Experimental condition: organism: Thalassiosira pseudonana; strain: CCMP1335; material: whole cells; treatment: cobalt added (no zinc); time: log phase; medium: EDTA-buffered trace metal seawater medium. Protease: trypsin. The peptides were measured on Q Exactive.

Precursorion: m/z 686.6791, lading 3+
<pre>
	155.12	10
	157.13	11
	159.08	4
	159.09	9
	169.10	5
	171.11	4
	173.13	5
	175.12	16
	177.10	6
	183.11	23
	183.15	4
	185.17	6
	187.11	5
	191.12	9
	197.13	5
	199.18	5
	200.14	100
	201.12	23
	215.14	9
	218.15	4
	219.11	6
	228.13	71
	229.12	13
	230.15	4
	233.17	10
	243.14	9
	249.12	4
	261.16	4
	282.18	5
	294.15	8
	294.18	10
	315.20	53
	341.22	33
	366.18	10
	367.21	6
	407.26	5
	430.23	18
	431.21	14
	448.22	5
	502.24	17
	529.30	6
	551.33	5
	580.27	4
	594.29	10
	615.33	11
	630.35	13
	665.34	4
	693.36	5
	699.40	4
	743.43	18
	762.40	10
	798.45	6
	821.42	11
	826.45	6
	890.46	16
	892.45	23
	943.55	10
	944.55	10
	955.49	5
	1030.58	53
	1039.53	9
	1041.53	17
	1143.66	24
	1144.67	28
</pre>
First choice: IDVEHVQAFEGAFLAHM[Oxidation]K
Chance of being right: 99%
Other possibilities: none found
Modifications: oxidation on M17 | Chemical formula: C93H140N24O27S | Theoretical neutral mass: 2057.0040 Da | Intensity explained: 22% | Bond coverage: 12 of 17 | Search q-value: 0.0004 | Order taken from the database: I1-D2, V3-H5, G11-A12, M17-K18
Interpreted peaks:
| m/z | ion |
|---|---|
| 892.45 | b8 |
| 201.12 | a2 |
| 502.24 | y4 |
| 890.46 | y8 |
| 431.21 | y3 |
| 229.12 | b2 |
| 615.33 | y5 |
| 821.42 | b7 |
| 762.40 | y6 |
| 594.29 | b5 |
| 1039.53 | b9 |
| 294.15 | y2 |
| 367.21 | y3-CH4SO |
| 826.45 | y8-CH4SO |
| 551.33 | y5-CH4SO |
| 693.36 | b6 |
| 230.15 | y2-CH4SO |
| 665.34 | prec-CH4SO^3+ |